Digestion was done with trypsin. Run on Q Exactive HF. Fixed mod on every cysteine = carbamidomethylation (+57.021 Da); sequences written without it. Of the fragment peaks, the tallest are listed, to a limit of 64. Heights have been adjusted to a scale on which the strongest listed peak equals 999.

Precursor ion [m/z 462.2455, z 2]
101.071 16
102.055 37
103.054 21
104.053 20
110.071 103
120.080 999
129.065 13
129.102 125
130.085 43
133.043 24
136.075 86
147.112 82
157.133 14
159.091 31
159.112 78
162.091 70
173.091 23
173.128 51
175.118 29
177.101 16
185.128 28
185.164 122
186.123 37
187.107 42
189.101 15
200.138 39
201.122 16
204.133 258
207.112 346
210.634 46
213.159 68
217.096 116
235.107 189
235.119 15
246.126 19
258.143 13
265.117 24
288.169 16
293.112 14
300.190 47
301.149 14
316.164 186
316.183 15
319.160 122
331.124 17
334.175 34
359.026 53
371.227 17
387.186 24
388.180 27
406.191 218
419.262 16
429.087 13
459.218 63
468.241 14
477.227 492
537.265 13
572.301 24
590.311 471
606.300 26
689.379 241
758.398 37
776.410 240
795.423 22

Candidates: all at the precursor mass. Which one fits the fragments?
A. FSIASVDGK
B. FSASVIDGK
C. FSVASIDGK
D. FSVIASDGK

D.

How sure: secure, 99%
Peak identities: 120.080 imm F, 129.102 y1-18, 130.085 y1-17, 147.112 y1, 157.133 int IA-28, 185.128 int IA, 185.164 int VI-28, 186.123 y2-18, 187.107 y2-17, 204.133 y2, 207.112 a2, 213.159 int VI, 217.096 b2-18, 235.107 b2, 300.190 int SVI, 301.149 y3-18, 316.164 b3-18, 319.160 y3, 331.124 int ASDG, 334.175 b3, 371.227 int SVIA, 387.186 int IASD, 388.180 y4-18, 406.191 y4, 459.218 y5-18, 477.227 y5, 572.301 y6-18, 590.311 y6, 689.379 y7, 758.398 y8-18, 776.410 y8